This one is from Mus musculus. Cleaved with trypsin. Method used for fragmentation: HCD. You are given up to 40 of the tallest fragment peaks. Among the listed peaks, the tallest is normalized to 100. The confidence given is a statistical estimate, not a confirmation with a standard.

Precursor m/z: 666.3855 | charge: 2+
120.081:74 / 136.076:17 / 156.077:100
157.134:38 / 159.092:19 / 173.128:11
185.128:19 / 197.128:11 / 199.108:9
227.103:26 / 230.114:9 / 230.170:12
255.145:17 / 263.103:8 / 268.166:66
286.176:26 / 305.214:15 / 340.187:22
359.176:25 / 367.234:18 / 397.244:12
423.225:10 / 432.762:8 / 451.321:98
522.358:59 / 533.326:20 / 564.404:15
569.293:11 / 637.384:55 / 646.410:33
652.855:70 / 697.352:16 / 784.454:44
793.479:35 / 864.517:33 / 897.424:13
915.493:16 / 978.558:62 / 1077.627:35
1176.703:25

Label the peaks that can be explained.
ion	m/z
y1	156.077
y2	255.145
b2	533.326
b3	646.410
b4	793.479
b5	864.517
b6	978.558
b7	1077.627
b8	1176.703
immonium F	120.081
cleaved tag	305.214

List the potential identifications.
  [TMTpro]-LDLFANVVH [0.99]

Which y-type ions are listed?
y1 and y2.

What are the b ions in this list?
b2, b3, b4, b5, b6, b7 and b8.

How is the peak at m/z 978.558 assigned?
m/z 978.558: b6, the first 6 residues (LDLFAN), charge 1+.

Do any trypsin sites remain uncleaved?
There are none.